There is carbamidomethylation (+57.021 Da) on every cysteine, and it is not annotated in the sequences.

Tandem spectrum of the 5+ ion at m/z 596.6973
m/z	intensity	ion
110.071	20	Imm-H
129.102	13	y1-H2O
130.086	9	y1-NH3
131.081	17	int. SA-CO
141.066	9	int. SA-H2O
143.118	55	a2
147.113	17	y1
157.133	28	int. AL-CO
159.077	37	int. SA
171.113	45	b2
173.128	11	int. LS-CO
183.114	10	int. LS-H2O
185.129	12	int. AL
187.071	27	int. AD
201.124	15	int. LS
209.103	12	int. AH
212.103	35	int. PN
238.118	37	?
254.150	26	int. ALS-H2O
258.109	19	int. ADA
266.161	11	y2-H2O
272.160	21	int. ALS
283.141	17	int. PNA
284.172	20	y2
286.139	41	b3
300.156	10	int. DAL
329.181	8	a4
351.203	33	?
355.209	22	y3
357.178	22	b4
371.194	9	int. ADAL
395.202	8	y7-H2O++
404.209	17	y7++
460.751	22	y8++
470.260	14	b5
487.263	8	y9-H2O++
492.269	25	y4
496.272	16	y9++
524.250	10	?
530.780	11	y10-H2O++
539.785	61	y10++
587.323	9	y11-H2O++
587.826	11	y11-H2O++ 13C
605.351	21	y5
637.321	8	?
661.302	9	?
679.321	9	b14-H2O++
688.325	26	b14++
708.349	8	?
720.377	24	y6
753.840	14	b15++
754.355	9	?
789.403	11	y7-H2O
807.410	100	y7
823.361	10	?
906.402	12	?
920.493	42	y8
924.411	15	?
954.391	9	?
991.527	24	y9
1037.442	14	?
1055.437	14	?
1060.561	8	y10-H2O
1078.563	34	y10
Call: VADALTN(-nh3)AVAHVDDMPNALSALSDLHAHK
Chance of being right: 0.55
Not ruled out: VADALTNAVAHVDDMPN(-nh3)ALSALSDLHAHK (0.10)
The site of the modification is ambiguous.

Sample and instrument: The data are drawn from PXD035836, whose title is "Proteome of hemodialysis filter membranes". Sample organism: Homo sapiens. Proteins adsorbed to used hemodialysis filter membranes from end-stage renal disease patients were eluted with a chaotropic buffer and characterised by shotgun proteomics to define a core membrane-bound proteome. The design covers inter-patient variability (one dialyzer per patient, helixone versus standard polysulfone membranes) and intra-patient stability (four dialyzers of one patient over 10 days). Recorded for this sample: material: hemodialysis membrane eluate; clinical group: end stage renal disease; treatment: hemodialysis; extract: chaotropic buffer elution; time: day 9; method: Orbitrap Exploris 480 with FAIMS. Digested with trypsin. Precursor fragmentation: HCD.